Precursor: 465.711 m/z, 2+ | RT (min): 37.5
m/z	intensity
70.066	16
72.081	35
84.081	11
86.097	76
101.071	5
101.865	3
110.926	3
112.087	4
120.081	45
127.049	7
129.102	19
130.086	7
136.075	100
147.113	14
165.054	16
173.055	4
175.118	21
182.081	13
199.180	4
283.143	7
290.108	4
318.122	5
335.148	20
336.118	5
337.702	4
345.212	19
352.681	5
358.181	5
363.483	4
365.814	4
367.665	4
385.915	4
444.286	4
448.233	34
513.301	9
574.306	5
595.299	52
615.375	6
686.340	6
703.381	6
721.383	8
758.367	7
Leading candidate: GDYFIC[+57.0215]R
Estimated confidence: firm, 98%
Calculated monoisotopic mass: 929.4065 Da
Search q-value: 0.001
Protein's organism: Paramecium tetraurelia
What each peak is: 86.10 = immonium L/I, 112.09 = immonium R-NH3, 120.08 = immonium F, 136.08 = immonium Y, 173.06 = b2, 175.12 = y1, 318.12 = y2-NH3, 335.15 = y2, 336.12 = b3, 448.23 = y3, 595.30 = y4, 758.37 = y5

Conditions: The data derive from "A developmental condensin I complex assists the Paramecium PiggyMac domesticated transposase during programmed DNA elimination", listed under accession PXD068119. Taxon: Paramecium tetraurelia. Digestion was done with trypsin. Instrument used: timsTOF Pro 2.